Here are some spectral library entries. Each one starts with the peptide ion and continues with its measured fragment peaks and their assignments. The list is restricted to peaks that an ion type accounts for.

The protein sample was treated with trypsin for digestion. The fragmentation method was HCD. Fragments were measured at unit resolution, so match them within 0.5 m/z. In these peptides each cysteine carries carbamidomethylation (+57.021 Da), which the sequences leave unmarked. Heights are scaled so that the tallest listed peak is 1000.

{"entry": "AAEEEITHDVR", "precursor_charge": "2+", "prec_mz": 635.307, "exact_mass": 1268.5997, "mz_values": [115.01,143.04,175.21,244.10,274.21,530.15,610.18,627.24,740.38,869.38,870.42,998.46,1127.43], "intensity_values": [470,456,324,120,1000,138,128,629,314,340,139,317,151], "assignment": ["a2","b2","y1","a3","y2","b5","y5-NH3","y5","y6","y7","y7 13C","y8","y9"]}
Match confidence: 0.99

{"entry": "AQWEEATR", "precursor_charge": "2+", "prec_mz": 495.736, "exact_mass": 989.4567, "mz_values": [158.07,159.03,172.12,175.10,183.08,200.10,276.04,330.17,347.16,451.21,476.23,477.09,587.25,605.28,773.43,791.39,792.29,902.43,903.35], "intensity_values": [100,218,68,546,314,372,64,106,192,69,356,101,108,442,65,1000,413,172,87], "assignment": ["y1-NH3","imm. W","a2","y1","b2-NH3","b2","y2","y3-NH3","y3","y7-H2O++","y4","y4 13C","y5-H2O","y5","y6-H2O","y6","y6 13C","y7-NH3","y7-NH3 13C"]}
Match confidence: 0.99